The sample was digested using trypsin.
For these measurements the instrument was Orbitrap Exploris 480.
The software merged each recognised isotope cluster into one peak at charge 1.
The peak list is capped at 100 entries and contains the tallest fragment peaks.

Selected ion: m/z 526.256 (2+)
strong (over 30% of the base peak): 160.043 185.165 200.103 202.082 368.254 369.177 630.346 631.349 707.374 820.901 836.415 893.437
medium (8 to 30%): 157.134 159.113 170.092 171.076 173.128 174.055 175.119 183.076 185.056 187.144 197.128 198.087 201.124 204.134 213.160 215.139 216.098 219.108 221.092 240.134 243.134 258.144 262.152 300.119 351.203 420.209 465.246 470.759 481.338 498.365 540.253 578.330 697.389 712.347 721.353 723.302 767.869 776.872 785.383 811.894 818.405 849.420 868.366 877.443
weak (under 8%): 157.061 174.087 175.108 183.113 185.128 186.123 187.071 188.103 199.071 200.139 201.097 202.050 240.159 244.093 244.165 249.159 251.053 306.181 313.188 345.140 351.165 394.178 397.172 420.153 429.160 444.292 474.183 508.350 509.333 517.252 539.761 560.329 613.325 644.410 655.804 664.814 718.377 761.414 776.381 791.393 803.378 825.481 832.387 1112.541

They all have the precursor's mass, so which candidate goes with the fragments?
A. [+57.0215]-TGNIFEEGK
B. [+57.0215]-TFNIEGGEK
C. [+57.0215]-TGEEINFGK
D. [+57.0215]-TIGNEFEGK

C
Matches (b and y ions) = 4 for A, 1 for B, 10 for C and 2 for D.

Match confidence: fairly high
Ion assignments: y2-H2O = 186.123; a2 = 188.103; b2-H2O = 198.087; y2 = 204.134; b2 = 216.098; b3 = 345.140; y3 = 351.203; y4 = 465.246; b4 = 474.183; precursor-H2O++ = 517.252; y5 = 578.330; y6 = 707.374; y7-H2O = 818.405; y7 = 836.415; y8 = 893.437